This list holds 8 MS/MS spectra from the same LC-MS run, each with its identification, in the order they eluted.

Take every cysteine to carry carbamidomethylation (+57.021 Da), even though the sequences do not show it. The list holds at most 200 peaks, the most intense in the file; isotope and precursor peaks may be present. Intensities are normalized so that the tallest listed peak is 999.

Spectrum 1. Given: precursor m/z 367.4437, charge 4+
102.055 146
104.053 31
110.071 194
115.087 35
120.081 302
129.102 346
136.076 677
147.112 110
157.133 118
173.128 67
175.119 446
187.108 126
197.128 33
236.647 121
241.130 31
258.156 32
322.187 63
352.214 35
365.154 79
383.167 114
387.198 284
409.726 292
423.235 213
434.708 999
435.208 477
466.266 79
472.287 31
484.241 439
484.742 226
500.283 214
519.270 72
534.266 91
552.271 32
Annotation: y1 = 175.12, y6²⁺ = 434.71, y7²⁺ = 484.24, b2 = 258.16, b3 = 387.20, b4 = 500.28, b2-NH3 = 241.13, a4 = 472.29, internal VYRD = 534.27, Imm-E = 102.06, Imm-M = 104.05, Imm-Y = 136.08, y6²⁺ iso1 = 435.21, y7²⁺ iso1 = 484.74
Proposed sequence: TREIVYRDQMR
Conf.: firm, 99%
Also possible: n/a
Elemental formula: C61H103N21O19S | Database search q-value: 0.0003 | Protein's organism: Pseudomonas putida | Neutral mass: 1465.746 Da

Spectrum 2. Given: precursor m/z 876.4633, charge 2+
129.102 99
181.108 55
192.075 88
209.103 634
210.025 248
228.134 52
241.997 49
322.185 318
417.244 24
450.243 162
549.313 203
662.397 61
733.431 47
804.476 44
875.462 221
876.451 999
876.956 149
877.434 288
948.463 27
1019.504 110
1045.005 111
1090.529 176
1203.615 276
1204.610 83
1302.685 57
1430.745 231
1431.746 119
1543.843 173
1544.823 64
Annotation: y4 = 417.24, y9 = 948.46, y10 = 1019.50, y11 = 1090.53, y12 = 1203.62, y13 = 1302.69, y15 = 1430.75, y16 = 1543.84, b2 = 209.10, b3 = 322.19, b5 = 450.24, b6 = 549.31, b7 = 662.40, b8 = 733.43, b9 = 804.48, y1-H2O = 129.10, a2 = 181.11, internal GAV = 228.13, y12 iso1 = 1204.61, y15 iso1 = 1431.75
Proposed sequence: AHIGAVLAASDTLDQAAK
Conf.: good, 90%
Also possible: n/a
Elemental formula: C75H126N22O26 | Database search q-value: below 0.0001 | Protein's organism: Pseudomonas putida | Neutral mass: 1750.912 Da

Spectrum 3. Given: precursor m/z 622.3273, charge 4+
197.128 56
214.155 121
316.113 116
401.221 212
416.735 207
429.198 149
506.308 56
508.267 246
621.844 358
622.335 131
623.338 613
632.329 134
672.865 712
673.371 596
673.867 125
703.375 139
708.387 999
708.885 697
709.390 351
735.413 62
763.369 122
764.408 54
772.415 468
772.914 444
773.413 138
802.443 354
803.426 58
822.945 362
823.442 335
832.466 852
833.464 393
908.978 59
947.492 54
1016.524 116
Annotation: y12²⁺ = 672.87, y13²⁺ = 708.39, y14²⁺ = 772.42, y15²⁺ = 822.95, y17²⁺ = 908.98, b4 = 429.20, internal GEE = 316.11, y12²⁺ iso1 = 673.37, y12²⁺ iso2 = 673.87, y13²⁺ iso1 = 708.89, y13²⁺ iso2 = 709.39, y14²⁺ iso1 = 772.91, y14²⁺ iso2 = 773.41, y15²⁺ iso1 = 823.44
Proposed sequence: LGEELQATTQAGERPILTCSALK
Conf.: good, 90%
Also possible: n/a
Elemental formula: C105H180N30O37S | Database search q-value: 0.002 | Protein's organism: Pseudomonas putida | Neutral mass: 2485.280 Da

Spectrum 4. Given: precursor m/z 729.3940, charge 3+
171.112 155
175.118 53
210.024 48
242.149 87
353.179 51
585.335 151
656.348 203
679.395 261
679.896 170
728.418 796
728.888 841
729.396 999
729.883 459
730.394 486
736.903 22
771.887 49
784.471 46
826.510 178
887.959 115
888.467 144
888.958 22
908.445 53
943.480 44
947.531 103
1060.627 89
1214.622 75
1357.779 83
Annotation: y1 = 175.12, y5 = 585.34, y7 = 784.47, y8 = 947.53, y9 = 1060.63, y12 = 1357.78, y12²⁺ = 679.40, y13²⁺ = 736.90, y16²⁺ = 887.96, b2 = 171.11, y17-NH3²⁺ = 943.48, precursor³⁺ = 729.40, internal LQ = 242.15, y12²⁺ iso1 = 679.90, y16²⁺ iso1 = 888.47
Proposed sequence: VALQGNMDPTVLYAKPEAIR
Conf.: good, 90%
Also possible: n/a
Elemental formula: C97H160N26O29S | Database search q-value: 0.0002 | Protein's organism: Pseudomonas putida | Neutral mass: 2185.160 Da

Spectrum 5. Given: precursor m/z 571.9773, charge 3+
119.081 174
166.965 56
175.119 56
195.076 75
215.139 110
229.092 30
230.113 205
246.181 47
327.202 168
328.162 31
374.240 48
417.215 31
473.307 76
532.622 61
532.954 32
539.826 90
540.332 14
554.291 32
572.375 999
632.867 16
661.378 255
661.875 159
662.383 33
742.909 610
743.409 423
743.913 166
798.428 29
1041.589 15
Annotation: y1 = 175.12, y9²⁺ = 539.83, y10²⁺ = 632.87, y11²⁺ = 661.38, y12²⁺ = 742.91, b2 = 230.11, y13-NH3²⁺ = 798.43, y9²⁺ iso1 = 540.33, y11²⁺ iso1 = 661.88, y11²⁺ iso2 = 662.38, y12²⁺ iso1 = 743.41, y12²⁺ iso2 = 743.91
Proposed sequence: TQYGWHVLEVLGRR
Conf.: good, 90%
Also possible: n/a
Elemental formula: C78H120N24O20 | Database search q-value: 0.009 | Protein's organism: Pseudomonas putida | Neutral mass: 1712.910 Da

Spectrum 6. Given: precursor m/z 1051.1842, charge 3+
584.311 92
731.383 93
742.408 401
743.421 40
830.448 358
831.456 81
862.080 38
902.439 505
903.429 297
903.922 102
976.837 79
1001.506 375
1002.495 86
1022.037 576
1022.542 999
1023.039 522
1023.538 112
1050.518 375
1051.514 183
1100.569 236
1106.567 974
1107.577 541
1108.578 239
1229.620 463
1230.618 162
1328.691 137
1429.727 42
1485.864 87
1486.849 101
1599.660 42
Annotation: y7 = 742.41, y8 = 902.44, y9 = 1001.51, y10 = 1100.57, y11 = 1229.62, y12 = 1328.69, y13 = 1429.73, b5 = 584.31, b6 = 731.38, b7 = 830.45, b17-H2O²⁺ = 903.43, b7 iso1 = 831.46, b17-H2O²⁺ iso1 = 903.92, y11 iso1 = 1230.62
Proposed sequence: NRVDVFVGTGSFADEQTVEVVCPNGVVEK
Conf.: good, 90%
Also possible: n/a
Elemental formula: C136H215N37O47S | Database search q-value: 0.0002 | Protein's organism: Pseudomonas putida | Neutral mass: 3150.531 Da

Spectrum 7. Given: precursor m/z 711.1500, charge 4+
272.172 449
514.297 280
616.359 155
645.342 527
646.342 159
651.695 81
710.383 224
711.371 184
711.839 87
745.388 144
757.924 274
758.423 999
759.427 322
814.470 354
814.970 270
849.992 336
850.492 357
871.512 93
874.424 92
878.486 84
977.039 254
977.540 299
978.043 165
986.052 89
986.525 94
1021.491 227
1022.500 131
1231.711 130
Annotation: y2 = 272.17, y4 = 514.30, y5 = 645.34, y6 = 758.42, y7 = 871.51, b11 = 1231.71, b11²⁺ = 616.36, b13²⁺ = 757.92, b14²⁺ = 814.47, b15²⁺ = 849.99, b16²⁺ = 878.49, b18²⁺ = 986.05, y17-H2O²⁺ = 986.53, b18-H2O²⁺ = 977.04, y5 iso1 = 646.34, y6 iso1 = 759.43, b14²⁺ iso1 = 814.97, b15²⁺ iso1 = 850.49, b18-H2O²⁺ iso1 = 977.54, b18-H2O²⁺ iso2 = 978.04
Proposed sequence: TTRVPLALLHEPWLAGQSILMLEPR
Conf.: good, 90%
Also possible: n/a
Elemental formula: C130H213N35O34S | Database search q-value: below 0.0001 | Protein's organism: Pseudomonas putida | Neutral mass: 2840.571 Da

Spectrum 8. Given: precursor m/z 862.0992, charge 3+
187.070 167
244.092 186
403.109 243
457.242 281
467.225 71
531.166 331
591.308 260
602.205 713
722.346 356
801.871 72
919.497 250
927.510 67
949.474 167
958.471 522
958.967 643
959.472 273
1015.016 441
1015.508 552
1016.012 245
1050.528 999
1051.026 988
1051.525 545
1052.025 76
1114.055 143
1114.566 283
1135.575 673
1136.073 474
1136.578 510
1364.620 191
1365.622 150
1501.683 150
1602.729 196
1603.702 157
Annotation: y5 = 591.31, y6 = 722.35, y8 = 949.47, y11 = 1364.62, y12 = 1501.68, y13 = 1602.73, y13²⁺ = 801.87, y16²⁺ = 958.47, y17²⁺ = 1015.02, y18²⁺ = 1050.53, b6-H2O = 467.23, internal GE = 187.07, internal GGE = 244.09, y16²⁺ iso1 = 958.97, y16²⁺ iso2 = 959.47, y18²⁺ iso1 = 1051.03, y18²⁺ iso2 = 1051.53, y18²⁺ iso3 = 1052.03, y11 iso1 = 1365.62
Proposed sequence: AGGEGLAISLITHNDWNLMSSIER
Conf.: good, 90%
Also possible: n/a
Elemental formula: C111H178N32O37S | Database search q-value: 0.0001 | Protein's organism: Pseudomonas putida | Neutral mass: 2583.276 Da

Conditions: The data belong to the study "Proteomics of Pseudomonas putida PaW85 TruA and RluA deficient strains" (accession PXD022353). The sample was taken from Pseudomonas putida KT2440. Recorded for this sample: strain: PaW85 (KT2440 isogenic); material: whole cells; genotype: wild type; medium: M9 glucose + casamino acids; time: mid-log phase. The peptides result from digestion with trypsin. The instrument in this experiment was LTQ Orbitrap XL.